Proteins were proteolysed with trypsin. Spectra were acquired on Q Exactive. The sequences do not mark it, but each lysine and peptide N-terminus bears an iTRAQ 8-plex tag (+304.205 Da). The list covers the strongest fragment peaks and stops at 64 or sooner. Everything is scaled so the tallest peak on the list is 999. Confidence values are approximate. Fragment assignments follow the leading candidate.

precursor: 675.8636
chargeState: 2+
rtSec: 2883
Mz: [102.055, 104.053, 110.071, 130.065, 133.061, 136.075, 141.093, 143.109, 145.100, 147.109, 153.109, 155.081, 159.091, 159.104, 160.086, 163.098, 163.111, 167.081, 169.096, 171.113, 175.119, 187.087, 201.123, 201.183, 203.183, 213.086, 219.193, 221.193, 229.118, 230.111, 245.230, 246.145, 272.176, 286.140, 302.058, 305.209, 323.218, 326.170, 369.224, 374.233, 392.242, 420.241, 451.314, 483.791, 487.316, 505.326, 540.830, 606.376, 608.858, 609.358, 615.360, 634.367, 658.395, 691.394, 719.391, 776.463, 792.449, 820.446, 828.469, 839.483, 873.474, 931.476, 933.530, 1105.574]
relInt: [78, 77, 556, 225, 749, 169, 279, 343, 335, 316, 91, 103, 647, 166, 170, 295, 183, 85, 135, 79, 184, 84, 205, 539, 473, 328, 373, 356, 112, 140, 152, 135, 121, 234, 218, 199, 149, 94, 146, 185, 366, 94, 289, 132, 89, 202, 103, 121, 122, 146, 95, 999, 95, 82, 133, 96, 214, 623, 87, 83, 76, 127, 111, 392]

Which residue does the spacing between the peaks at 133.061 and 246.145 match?
The two peaks differ by 113.084; this matches leucine or isoleucine (L/I), residue mass 113.084.

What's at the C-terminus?
The residue is asparagine (N).

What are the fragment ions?
102.055,Imm-E
133.061,y1
159.091,Imm-W
229.118,y2-NH3
246.145,y2
286.140,internal IGD
305.209,whole tag
392.242,b1
487.316,b2-H2O
505.326,b2
606.376,a3
634.367,b3
792.449,a4
820.446,b4
933.530,b5
1105.574,b7

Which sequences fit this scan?
1. SLEWIGDIN | 0.99

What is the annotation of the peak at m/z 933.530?
The ion observed at m/z 933.530 is b5. It represents the first 5 residues (SLEWI), charge 1+.

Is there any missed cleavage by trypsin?
None were missed.